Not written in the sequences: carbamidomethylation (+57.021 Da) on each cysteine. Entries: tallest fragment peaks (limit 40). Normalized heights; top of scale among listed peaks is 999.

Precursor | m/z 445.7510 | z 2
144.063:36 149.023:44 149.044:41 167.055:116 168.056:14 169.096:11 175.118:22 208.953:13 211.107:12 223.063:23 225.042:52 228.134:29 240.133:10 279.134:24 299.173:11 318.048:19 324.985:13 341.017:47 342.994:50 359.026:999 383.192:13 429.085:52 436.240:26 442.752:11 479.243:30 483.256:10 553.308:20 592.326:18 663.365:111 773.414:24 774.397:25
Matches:
1) VQALSSASK: very likely
Molecular formula: C37H67N11O14
Calculated monoisotopic mass: 889.4869 Da
Error: +0.6 ppm
Explained intensity: 14%
Bonds covered: 3 of 8
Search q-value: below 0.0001
From protein: EF-hand domain-containing protein D1 (EFHD1, Q9BUP0)
Location: 196-204
Protein's organism: Homo sapiens
Observed mass: 889.487 Da
Residues the ladder does not order: V1-Q2, S5-K9
Assigned peaks: 211.11 -> b(2)-NH3, 228.13 -> b(2), 299.17 -> b(3), 479.24 -> y(5), 592.33 -> y(6), 663.37 -> y(7), 773.41 -> y(8)-H2O, 774.40 -> y(8)-NH3

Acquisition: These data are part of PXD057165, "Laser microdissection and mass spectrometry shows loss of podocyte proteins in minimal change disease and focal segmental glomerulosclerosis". The sample is from Homo sapiens. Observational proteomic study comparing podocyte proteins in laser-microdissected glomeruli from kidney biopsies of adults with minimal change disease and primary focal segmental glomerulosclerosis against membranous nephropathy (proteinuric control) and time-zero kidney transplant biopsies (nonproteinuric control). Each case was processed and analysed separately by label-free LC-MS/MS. The sample: material: kidney glomeruli (laser-microdissected, FFPE biopsy); clinical group: control (time zero kidney transplant). Peptides were generated by digestion with trypsin. Measurements were performed with Q Exactive as the instrument.